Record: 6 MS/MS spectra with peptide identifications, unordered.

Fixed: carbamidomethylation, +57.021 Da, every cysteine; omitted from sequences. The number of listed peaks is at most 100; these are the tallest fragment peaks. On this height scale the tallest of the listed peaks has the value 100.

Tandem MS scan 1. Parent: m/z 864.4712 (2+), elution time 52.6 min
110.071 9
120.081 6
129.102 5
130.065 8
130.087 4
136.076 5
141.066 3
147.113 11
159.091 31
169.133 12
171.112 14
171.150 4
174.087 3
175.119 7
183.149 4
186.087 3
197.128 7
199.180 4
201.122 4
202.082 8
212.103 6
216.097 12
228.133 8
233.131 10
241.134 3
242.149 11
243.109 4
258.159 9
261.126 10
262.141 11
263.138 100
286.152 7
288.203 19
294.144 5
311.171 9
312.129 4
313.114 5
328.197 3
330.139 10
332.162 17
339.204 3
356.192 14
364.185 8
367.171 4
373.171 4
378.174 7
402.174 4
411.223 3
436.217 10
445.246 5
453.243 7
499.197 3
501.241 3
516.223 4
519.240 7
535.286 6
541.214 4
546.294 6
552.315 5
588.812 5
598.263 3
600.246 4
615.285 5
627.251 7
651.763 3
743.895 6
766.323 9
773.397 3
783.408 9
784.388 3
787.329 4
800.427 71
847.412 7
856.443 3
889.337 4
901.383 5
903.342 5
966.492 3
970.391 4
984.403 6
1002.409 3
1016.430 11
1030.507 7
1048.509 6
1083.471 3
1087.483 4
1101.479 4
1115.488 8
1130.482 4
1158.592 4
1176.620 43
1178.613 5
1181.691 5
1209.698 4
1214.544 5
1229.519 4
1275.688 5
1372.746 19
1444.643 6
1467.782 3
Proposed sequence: LGANPVPLQLAIGAEDK with a sodium ion in place of a proton (+21.982 Da) (unlocalised), highly likely, 90%
Marked peaks: y1-H2O = 129.102, y1-NH3 = 130.087, y1 = 147.113, b2 = 171.112, b3 = 242.149, int. GAN = 243.109, y2 = 262.141, int. NPV = 311.171, a4 = 328.197, int. PLQ = 339.204, b4 = 356.192, b5-NH3 = 436.217, b5 = 453.243, b6-NH3 = 535.286, y5 = 541.214, b6 = 552.315, y11²⁺ = 588.812, y14²⁺ = 743.895, y9 = 966.492, y11 = 1176.620, y12 = 1275.688, y13 = 1372.746

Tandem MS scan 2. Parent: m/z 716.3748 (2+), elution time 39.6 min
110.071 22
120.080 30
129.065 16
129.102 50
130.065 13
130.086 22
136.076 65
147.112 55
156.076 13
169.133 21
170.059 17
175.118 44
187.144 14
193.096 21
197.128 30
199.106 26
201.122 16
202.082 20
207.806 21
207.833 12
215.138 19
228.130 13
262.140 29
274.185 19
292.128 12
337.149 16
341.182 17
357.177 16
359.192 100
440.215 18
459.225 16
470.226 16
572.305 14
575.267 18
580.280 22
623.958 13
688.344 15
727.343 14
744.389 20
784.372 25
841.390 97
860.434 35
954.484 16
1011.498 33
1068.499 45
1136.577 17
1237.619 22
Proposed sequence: PPTYLTALSEPDK, almost certain, 99%
Chemical formula: C65H102N14O22
Theoretical neutral mass: 1430.7293 Da
Bond coverage: 9 of 12
Residues whose order the peaks leave open: T6-A7, S9-E10
Marked peaks: y1-H2O = 129.102, y1-NH3 = 130.086, immonium Y = 136.076, y1 = 147.112, y2 = 262.140, y3-H2O = 341.182, y3 = 359.192, b4 = 459.225, y4-H2O = 470.226, b5 = 572.305, y5 = 575.267, y6 = 688.344, b7 = 744.389, y8 = 860.434, y10 = 1136.577, y11 = 1237.619

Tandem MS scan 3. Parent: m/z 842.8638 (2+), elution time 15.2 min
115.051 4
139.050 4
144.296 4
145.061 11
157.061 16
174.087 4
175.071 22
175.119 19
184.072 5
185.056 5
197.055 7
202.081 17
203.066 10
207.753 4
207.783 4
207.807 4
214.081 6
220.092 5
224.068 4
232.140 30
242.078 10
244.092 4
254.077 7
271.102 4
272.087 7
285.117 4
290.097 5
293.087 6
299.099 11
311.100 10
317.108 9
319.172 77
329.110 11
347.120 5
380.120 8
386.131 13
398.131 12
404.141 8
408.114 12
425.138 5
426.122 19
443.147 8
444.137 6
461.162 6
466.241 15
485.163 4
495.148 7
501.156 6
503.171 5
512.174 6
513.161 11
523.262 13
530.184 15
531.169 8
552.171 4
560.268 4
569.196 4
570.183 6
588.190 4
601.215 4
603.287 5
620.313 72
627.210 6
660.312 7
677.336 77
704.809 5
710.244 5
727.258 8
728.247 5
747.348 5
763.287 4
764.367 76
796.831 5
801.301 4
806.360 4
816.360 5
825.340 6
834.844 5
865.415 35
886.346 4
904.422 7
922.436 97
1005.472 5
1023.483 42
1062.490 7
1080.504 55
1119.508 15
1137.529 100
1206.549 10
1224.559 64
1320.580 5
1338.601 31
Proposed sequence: GSN(deam)SNSGGTGTSGPGFSGR, almost certain, 98%
Chemical formula: C65H101N23O30
Theoretical neutral mass: 1683.7085 Da
Bond coverage: 16 of 18
Residues whose order the peaks leave open: G1-S2, N3-S4
Marked peaks: int. GG = 115.051, b2 = 145.061, int. SN-CO = 174.087, int. SN(deam)-CO = 175.071, y1 = 175.119, int. SN-H2O = 184.072, int. SN(deam)-H2O = 185.056, int. SN = 202.081, int. SN(deam) = 203.066, y2 = 232.140, b3-H2O = 242.078, int. SN(deam)S-H2O = 272.087, int. SN(deam)S = 290.097, int. N(deam)SN-H2O = 299.099, int. N(deam)SN = 317.108, y3 = 319.172, b4-H2O = 329.110, b4 = 347.120, int. SN(deam)SN = 404.141, b5-H2O = 443.147, b5-NH3 = 444.137, b5 = 461.162, y4 = 466.241, y5 = 523.262, b6-H2O = 530.184, b6-NH3 = 531.169, b7-NH3 = 588.190, y6-NH3 = 603.287, y6 = 620.313, y7-NH3 = 660.312, y7 = 677.336, y16-NH3²⁺ = 704.809, y8-NH3 = 747.348, b9 = 763.287, y8 = 764.367, y9 = 865.415, y10-H2O = 904.422, y10 = 922.436, y11-H2O = 1005.472, y11 = 1023.483, y12-H2O = 1062.490, y12 = 1080.504, y13-H2O = 1119.508, y13 = 1137.529, y14-H2O = 1206.549, y14 = 1224.559, y15-H2O = 1320.580, y15 = 1338.601

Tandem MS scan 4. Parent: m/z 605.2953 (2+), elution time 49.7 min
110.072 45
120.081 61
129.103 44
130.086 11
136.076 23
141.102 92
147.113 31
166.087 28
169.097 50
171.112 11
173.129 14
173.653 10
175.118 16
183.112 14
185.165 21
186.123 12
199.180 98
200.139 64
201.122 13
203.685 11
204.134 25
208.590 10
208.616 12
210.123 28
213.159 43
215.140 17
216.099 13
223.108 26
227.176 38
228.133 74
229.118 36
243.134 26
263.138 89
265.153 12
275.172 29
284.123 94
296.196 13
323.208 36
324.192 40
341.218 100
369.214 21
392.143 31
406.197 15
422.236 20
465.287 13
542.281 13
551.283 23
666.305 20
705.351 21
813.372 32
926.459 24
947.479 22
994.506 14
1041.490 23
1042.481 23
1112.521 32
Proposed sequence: PADLFDEFAGK, almost certain, 99%
Chemical formula: C56H80N12O18
Theoretical neutral mass: 1208.5714 Da
Bond coverage: 10 of 10
Residues whose order the peaks leave open: none
Marked peaks: immonium F = 120.081, y1-H2O = 129.103, y1-NH3 = 130.086, a2 = 141.102, y1 = 147.113, b2 = 169.097, y2-H2O = 186.123, y2 = 204.134, y3 = 275.172, b3 = 284.123, int. FDE = 392.143, y4 = 422.236, y5 = 551.283, y6 = 666.305, y7 = 813.372, y8 = 926.459, y9 = 1041.490, y10 = 1112.521

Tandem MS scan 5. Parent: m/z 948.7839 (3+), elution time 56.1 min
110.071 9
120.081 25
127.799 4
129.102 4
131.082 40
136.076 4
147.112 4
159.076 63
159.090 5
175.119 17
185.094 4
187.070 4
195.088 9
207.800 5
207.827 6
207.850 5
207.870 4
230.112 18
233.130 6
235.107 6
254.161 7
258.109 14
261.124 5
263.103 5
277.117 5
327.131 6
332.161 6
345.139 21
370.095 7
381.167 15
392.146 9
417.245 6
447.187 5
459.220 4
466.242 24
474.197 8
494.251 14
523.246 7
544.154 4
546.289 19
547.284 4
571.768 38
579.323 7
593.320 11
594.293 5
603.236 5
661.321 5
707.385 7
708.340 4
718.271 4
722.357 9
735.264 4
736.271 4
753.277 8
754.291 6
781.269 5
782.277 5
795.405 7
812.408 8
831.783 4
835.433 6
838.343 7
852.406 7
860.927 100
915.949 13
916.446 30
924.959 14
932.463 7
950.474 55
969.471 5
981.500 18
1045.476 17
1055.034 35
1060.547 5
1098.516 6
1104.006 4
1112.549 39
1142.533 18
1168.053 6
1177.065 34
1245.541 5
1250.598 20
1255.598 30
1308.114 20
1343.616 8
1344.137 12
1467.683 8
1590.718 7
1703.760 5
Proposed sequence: SAADFEDFLQPRPDLPPGTEDELER, almost certain, 99%
Chemical formula: C124H186N32O45
Theoretical neutral mass: 2843.3250 Da
Bond coverage: 18 of 24
Residues whose order the peaks leave open: S1-A2, P13-D14, P17-E20, L23-E24
Marked peaks: immonium F = 120.081, a2 = 131.082, b2 = 159.076, y1 = 175.119, int. AD = 187.070, b3 = 230.112, int. DF-CO = 235.107, int. PR = 254.161, int. AAD = 258.109, int. DF = 263.103, int. FE = 277.117, b4-H2O = 327.131, b4 = 345.139, int. DFE = 392.146, y3 = 417.245, int. PRPD = 466.242, b5-H2O = 474.197, y9²⁺ = 523.246, y4 = 546.289, y10²⁺ = 571.768, int. PRPDL = 579.323, b6-H2O = 603.236, y5 = 661.321, b7-H2O = 718.271, b7 = 736.271, y14²⁺ = 812.408, y15-NH3²⁺ = 852.406, y15²⁺ = 860.927, y16-H2O²⁺ = 915.949, y16-NH3²⁺ = 916.446, y16²⁺ = 924.959, y17²⁺ = 981.500, y9 = 1045.476, y18²⁺ = 1055.034, y19²⁺ = 1112.549, y10 = 1142.533, y20-H2O²⁺ = 1168.053, y20²⁺ = 1177.065, y21²⁺ = 1250.598, y11 = 1255.598, y22²⁺ = 1308.114, y23²⁺ = 1343.616, y13 = 1467.683

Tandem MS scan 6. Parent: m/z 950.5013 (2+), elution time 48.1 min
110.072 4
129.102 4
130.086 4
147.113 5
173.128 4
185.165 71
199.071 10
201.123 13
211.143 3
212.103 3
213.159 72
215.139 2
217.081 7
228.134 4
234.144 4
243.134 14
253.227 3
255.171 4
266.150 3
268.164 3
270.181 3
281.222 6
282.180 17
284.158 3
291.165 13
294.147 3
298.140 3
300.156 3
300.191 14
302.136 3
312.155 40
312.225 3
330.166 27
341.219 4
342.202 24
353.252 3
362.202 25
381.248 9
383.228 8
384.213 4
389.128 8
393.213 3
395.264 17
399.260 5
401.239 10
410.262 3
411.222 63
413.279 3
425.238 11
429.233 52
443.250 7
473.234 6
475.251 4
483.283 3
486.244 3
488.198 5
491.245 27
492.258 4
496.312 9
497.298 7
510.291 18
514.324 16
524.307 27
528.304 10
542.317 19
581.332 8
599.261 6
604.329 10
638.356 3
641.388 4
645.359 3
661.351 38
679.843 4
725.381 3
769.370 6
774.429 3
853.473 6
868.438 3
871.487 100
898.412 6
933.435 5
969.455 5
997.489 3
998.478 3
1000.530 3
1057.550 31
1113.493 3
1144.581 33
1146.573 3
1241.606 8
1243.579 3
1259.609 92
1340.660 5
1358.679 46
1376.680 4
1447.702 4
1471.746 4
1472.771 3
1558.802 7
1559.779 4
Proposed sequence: VIESLVN(deam)SGEPLGLEAGSK, almost certain, 99%
Chemical formula: C82H138N20O31
Theoretical neutral mass: 1898.9837 Da
Bond coverage: 17 of 18
Residues whose order the peaks leave open: V1-I2
Marked peaks: y1-H2O = 129.102, y1-NH3 = 130.086, y1 = 147.113, int. SL-CO = 173.128, a2 = 185.165, int. ES-H2O = 199.071, int. SL = 201.123, int. PL = 211.143, b2 = 213.159, int. IE-CO = 215.139, int. ES = 217.081, y2 = 234.144, int. IE = 243.134, int. PLG = 268.164, int. SLV-H2O = 282.180, y3 = 291.165, int. GLE = 300.156, int. SLV = 300.191, int. VN(deam)S = 302.136, int. IES-H2O = 312.155, int. IES = 330.166, b3 = 342.202, y4 = 362.202, int. PLGL = 381.248, int. N(deam)SGE = 389.128, a4 = 401.239, b4-H2O = 411.222, b4 = 429.233, int. IESL = 443.250, y5-H2O = 473.234, y5 = 491.245, y10-NH3²⁺ = 492.258, int. PLGLE = 510.291, a5 = 514.324, b5-H2O = 524.307, b5 = 542.317, int. PLGLEA = 581.332, y6 = 604.329, b6 = 641.388, y7 = 661.351, y14²⁺ = 679.843, y8 = 774.429, y9-H2O = 853.473, y9 = 871.487, y10 = 1000.530, y11 = 1057.550, y12 = 1144.581, y13-H2O = 1241.606, y13 = 1259.609, y14-H2O = 1340.660, y14 = 1358.679, y16 = 1558.802

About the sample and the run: The protease used was trypsin. Instrument = Q Exactive; fragmentation = HCD.